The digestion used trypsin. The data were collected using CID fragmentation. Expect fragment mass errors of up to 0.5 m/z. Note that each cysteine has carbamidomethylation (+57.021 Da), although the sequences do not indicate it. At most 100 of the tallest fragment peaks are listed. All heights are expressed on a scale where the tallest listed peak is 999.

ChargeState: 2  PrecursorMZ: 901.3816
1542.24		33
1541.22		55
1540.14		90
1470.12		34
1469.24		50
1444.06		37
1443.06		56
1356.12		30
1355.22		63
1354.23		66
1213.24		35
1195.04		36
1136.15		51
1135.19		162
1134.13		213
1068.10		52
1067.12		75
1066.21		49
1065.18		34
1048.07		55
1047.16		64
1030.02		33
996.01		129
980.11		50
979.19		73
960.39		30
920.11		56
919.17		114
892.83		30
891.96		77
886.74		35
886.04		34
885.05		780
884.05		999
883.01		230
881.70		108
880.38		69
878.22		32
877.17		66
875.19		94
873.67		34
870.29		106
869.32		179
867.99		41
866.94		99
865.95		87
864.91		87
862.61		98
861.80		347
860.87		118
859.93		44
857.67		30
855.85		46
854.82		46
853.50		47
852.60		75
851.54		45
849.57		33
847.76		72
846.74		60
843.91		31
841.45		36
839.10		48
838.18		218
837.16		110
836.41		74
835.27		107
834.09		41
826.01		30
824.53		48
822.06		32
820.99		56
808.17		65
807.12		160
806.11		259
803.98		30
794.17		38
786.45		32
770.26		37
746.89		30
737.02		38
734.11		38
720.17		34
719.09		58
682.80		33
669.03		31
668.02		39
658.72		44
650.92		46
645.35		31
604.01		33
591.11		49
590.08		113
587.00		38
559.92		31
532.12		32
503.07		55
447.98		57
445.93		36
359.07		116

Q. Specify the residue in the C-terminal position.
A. K, that is, lysine.

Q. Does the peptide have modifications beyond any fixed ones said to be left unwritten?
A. Yes, this peptide has oxidation on M2.

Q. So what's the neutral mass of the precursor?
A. Computed: 1800.749 Da. Method: (m/z − 1.00728) × 2.

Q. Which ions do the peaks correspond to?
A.
mz,ion
806.11,y8+
883.01,b8+
1134.13,y11+
1135.19,y11+ iso1
807.12,y8+ iso1
996.01,b9+
359.07,y3+
919.17,y9+
590.08,y6+
835.27,y16-H2O++
865.95,b8-NH3+
864.91,b8-H2O+
979.19,b9-NH3+
1354.23,y13+
1047.16,y10+
1355.22,y13+ iso1
719.09,y7+
447.98,b4+
920.11,y9+ iso1
503.07,y5+
980.11,b9-NH3+ iso1
1469.24,y14+
591.11,y6+ iso1
1066.21,b10-NH3+
650.92,b6-NH3+
668.02,b6+
737.02,b7-H2O+
445.93,y4+
720.17,y7+ iso1
1065.18,b10-H2O+
1470.12,y14+ iso1

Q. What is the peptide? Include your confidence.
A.
- NM[Oxidation]ADGYSQISESGSPDK: near certain

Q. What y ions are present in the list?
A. y3, y4, y5, y6, y7, y8, y9, y10, y11, y13 and y14.

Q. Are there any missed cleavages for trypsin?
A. It has none.

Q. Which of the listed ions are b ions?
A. b4, b6, b8 and b9.

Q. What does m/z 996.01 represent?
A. The signal at m/z 996.01 is annotated b9+: the first 9 residues (NMADGYSQI), charge 1+.